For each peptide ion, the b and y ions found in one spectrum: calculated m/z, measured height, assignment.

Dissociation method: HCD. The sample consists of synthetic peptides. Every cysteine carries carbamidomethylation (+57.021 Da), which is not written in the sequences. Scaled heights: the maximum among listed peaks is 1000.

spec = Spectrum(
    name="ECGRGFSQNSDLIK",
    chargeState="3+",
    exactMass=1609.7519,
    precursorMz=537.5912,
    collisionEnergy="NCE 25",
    mass_to_charge=[1108.563, 922.384, 904.473, 817.441, 794.325, 741.362, 707.293, 689.383, 676.288, 661.347, 632.836, 619.746, 575.340, 554.785, 518.717, 488.308, 461.695, 452.740, 409.224, 397.666, 373.281, 345.195, 290.081, 260.197, 147.113],
    abundance=[10, 20, 200, 210, 50, 210, 60, 1000, 20, 670, 30, 40, 400, 10, 30, 120, 10, 120, 90, 20, 100, 40, 70, 100, 220],
    ion=["y10", "b8", "y8", "y7", "b7", "y13(2+)", "b6", "y6", "b12(2+)", "y12(2+)", "y11(2+)", "b11(2+)", "y5", "y10(2+)", "b9(2+)", "y4", "b8(2+)", "y8(2+)", "y7(2+)", "b7(2+)", "y3", "y6(2+)", "b2", "y2", "y1"]
)

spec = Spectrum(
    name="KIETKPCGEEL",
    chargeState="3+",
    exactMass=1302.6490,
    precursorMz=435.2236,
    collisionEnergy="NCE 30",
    mass_to_charge=[1043.519, 857.455, 600.372, 586.784, 522.263, 472.277, 457.742, 429.231, 371.229, 349.216, 300.689, 242.186, 132.102],
    abundance=[20, 10, 80, 770, 590, 130, 360, 80, 200, 20, 30, 140, 1000],
    ion=["b9", "b7", "b5", "b10(2+)", "b9(2+)", "b4", "b8(2+)", "b7(2+)", "b3", "b6(2+)", "b5(2+)", "b2", "y1"]
)

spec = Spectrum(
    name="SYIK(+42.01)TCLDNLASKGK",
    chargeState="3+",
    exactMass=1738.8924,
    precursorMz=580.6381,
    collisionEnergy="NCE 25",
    mass_to_charge=[1206.615, 1137.525, 1105.567, 945.536, 832.452, 826.937, 795.371, 745.406, 717.425, 688.864, 603.811, 603.382, 553.287, 534.292, 490.298, 419.261, 416.730, 364.187, 359.216, 251.103, 204.134],
    abundance=[40, 10, 10, 10, 30, 30, 10, 1000, 30, 540, 230, 20, 40, 30, 90, 30, 10, 30, 20, 210, 20],
    ion=["y11", "b9", "y10", "y9", "y8", "y14(2+)", "b6", "y13(2+)", "y7", "y12(2+)", "y11(2+)", "y6", "y10(2+)", "b4", "y5", "y4", "y8(2+)", "b3", "y7(2+)", "b2", "y2"]
)

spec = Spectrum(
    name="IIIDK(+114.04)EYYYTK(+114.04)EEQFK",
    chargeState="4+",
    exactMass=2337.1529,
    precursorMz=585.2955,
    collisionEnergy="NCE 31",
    mass_to_charge=[1512.701, 1349.637, 1186.574, 1056.500, 1023.511, 999.958, 989.530, 942.444, 922.463, 826.467, 821.375, 756.854, 704.669, 682.334, 680.325, 675.322, 666.974, 593.791, 576.800, 551.282, 512.259, 461.735, 455.286, 422.240, 308.159, 294.181, 227.175, 147.113],
    abundance=[60, 110, 390, 110, 740, 530, 70, 210, 520, 70, 70, 190, 410, 80, 970, 240, 390, 510, 110, 410, 650, 240, 40, 180, 80, 350, 1000, 300],
    ion=["y10", "y9", "y8", "y14(2+)", "y7", "y13(2+)", "b7", "y12(2+)", "y6", "b6", "y11(2+)", "y10(2+)", "y14(3+)", "b14(3+)", "y5", "y9(2+)", "y13(3+)", "y8(2+)", "b8(2+)", "y4", "y7(2+)", "y6(2+)", "b4", "y3", "y6(3+)", "y2", "b2", "y1"]
)

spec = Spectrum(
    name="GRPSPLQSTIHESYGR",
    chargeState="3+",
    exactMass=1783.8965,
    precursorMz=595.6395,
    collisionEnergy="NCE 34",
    mass_to_charge=[1177.560, 1049.501, 1037.574, 962.469, 924.490, 861.421, 823.442, 786.394, 748.337, 737.868, 736.410, 695.857, 694.352, 652.341, 645.826, 611.278, 608.352, 589.283, 587.820, 525.254, 519.291, 482.236, 431.214, 412.225, 398.215, 395.204, 374.672, 368.709, 304.679, 248.137, 232.140, 214.130, 175.119],
    abundance=[70, 220, 250, 140, 270, 260, 80, 70, 1000, 30, 200, 50, 90, 70, 40, 840, 450, 40, 80, 30, 30, 550, 90, 40, 230, 80, 690, 210, 90, 240, 30, 120, 230],
    ion=["y10", "y9", "b10", "y8", "b9", "y7", "b8", "y14(2+)", "y6", "y13(2+)", "b7", "b13(2+)", "y12(2+)", "b12(2+)", "y11(2+)", "y5", "b6", "y10(2+)", "b11(2+)", "y9(2+)", "b10(2+)", "y4", "y7(2+)", "b8(2+)", "b4", "y3", "y6(2+)", "b7(2+)", "b6(2+)", "b5(2+)", "y2", "b2", "y1"]
)

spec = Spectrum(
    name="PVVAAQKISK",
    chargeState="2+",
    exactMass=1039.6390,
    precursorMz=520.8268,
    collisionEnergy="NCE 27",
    mass_to_charge=[943.594, 894.541, 844.525, 807.509, 745.457, 694.425, 674.420, 603.382, 566.330, 475.324, 472.300, 438.271, 422.766, 367.234, 347.229, 296.197, 234.145, 197.128, 147.113],
    abundance=[100, 50, 1000, 80, 480, 30, 210, 70, 30, 40, 100, 30, 210, 100, 40, 250, 120, 680, 50],
    ion=["y9", "b9", "y8", "b8", "y7", "b7", "y6", "y5", "b6", "y4", "y9(2+)", "b5", "y8(2+)", "b4", "y3", "b3", "y2", "b2", "y1"]
)

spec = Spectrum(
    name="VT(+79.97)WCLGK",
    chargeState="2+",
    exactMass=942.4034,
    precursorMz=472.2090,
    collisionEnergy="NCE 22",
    mass_to_charge=[844.342, 740.284, 663.328, 627.200, 477.249, 467.169, 332.168, 317.218, 281.090, 204.134, 147.113],
    abundance=[470, 20, 1000, 40, 300, 10, 40, 120, 320, 260, 80],
    ion=["y6", "b5", "y5", "b4", "y4", "b3", "y5(2+)", "y3", "b2", "y2", "y1"]
)

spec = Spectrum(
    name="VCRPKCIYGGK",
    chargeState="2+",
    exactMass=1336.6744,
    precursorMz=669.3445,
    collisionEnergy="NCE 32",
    mass_to_charge=[1191.576, 1134.555, 1077.533, 922.482, 914.470, 801.386, 697.334, 641.355, 619.810, 596.292, 539.270, 537.303, 457.739, 424.219, 416.207, 401.197, 261.156, 260.106, 204.134, 147.113],
    abundance=[220, 340, 640, 280, 470, 170, 140, 240, 170, 180, 110, 170, 130, 740, 490, 100, 1000, 90, 450, 360],
    ion=["b10", "b9", "b8", "y8", "b7", "b6", "y6", "b5", "y10(2+)", "b10(2+)", "b8(2+)", "y5", "b7(2+)", "y4", "b3", "b6(2+)", "y3", "b2", "y2", "y1"]
)

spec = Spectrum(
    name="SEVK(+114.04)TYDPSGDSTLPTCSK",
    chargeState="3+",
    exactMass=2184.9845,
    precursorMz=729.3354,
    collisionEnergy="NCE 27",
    mass_to_charge=[1628.711, 1527.663, 1481.639, 1364.600, 1293.559, 1249.573, 1152.520, 1121.511, 1065.488, 1008.467, 985.462, 937.426, 935.928, 893.440, 822.399, 814.859, 806.408, 705.360, 690.799, 682.804, 659.336, 647.283, 625.290, 592.276, 561.259, 558.288, 495.223, 394.175, 353.184, 316.150, 296.642, 234.145, 217.082, 147.113],
    abundance=[10, 10, 20, 30, 20, 130, 60, 30, 140, 60, 70, 160, 100, 140, 50, 10, 130, 180, 10, 40, 50, 20, 240, 1000, 10, 100, 50, 60, 20, 70, 90, 20, 330, 20],
    ion=["y15", "y14", "b13", "y13", "b11", "y12", "y11", "b9", "y10", "y9", "y17(2+)", "b7", "y16(2+)", "y8", "b6", "y15(2+)", "y7", "y6", "b12(2+)", "y13(2+)", "b5", "b11(2+)", "y12(2+)", "y5", "b9(2+)", "b4", "y4", "y3", "y6(2+)", "b3", "y5(2+)", "y2", "b2", "y1"]
)

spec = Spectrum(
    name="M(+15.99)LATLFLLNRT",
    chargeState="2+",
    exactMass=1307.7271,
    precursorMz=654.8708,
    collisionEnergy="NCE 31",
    mass_to_charge=[1161.699, 1048.615, 977.578, 876.530, 763.446, 616.378, 503.294, 433.212, 390.210, 332.164, 276.167, 261.127, 120.066],
    abundance=[110, 930, 1000, 530, 1000, 440, 320, 120, 190, 470, 40, 750, 10],
    ion=["y10", "y9", "y8", "y7", "y6", "y5", "y4", "b4", "y3", "b3", "y2", "b2", "y1"]
)

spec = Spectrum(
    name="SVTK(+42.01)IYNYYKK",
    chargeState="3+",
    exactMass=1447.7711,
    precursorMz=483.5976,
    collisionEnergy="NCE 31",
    mass_to_charge=[1161.630, 991.525, 878.441, 715.377, 681.377, 631.843, 601.334, 581.319, 571.345, 496.266, 458.261, 439.724, 438.271, 288.155, 275.208, 187.108, 147.113],
    abundance=[40, 1000, 800, 350, 20, 600, 260, 330, 20, 100, 50, 70, 270, 10, 240, 450, 220],
    ion=["y8", "y7", "y6", "y5", "y10(2+)", "y9(2+)", "y4", "y8(2+)", "b5", "y7(2+)", "b4", "y6(2+)", "y3", "b3", "y2", "b2", "y1"]
)